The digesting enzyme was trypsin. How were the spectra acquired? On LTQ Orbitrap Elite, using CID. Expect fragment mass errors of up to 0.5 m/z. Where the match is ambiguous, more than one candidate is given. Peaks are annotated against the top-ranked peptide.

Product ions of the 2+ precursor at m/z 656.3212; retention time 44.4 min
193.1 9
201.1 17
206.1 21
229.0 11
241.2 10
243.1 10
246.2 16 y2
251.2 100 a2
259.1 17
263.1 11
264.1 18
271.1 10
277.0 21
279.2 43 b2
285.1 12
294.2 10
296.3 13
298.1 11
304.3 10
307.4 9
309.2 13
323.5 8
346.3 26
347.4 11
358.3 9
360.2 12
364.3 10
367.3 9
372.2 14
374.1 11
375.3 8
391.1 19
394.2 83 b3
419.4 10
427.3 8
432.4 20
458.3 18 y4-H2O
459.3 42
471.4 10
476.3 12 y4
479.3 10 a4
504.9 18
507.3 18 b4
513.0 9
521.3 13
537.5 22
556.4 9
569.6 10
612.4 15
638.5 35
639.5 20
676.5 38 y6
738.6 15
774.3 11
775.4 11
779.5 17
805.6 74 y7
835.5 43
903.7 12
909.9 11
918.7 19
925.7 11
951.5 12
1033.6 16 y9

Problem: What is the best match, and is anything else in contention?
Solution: DYDIESLETVK
Estimated confidence: very strong, 99%